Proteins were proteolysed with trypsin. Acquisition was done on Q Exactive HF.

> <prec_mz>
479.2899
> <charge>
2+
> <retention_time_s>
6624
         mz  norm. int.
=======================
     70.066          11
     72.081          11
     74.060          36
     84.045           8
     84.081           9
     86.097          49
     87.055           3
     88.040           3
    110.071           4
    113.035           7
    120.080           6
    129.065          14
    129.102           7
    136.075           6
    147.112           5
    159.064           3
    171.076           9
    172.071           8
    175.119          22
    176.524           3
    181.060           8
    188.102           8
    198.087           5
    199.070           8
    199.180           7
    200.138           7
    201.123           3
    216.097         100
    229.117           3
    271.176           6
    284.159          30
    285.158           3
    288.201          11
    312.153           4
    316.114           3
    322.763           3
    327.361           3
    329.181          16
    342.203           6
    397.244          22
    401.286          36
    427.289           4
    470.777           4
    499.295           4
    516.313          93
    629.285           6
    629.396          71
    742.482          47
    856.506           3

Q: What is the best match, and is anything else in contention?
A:
1. TNLLDILR, probability 0.99

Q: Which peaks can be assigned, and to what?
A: 175.12 is y1; 288.20 is y2; 401.29 is y3; 516.31 is y4; 629.40 is y5; 742.48 is y6; 216.10 is b2; 329.18 is b3; 271.18 is y2-NH3; 198.09 is b2-H2O; 199.07 is b2-NH3; 312.15 is b3-NH3; 74.06 is a1; 188.10 is a2; 470.78 is precursor-NH3++; 201.12 is internal LD-CO; 229.12 is internal LD; 342.20 is internal LLD; 86.10 is L/I immonium; 87.06 is N immonium; 88.04 is D immonium

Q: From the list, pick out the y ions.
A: y1, y2, y3, y4, y5 and y6.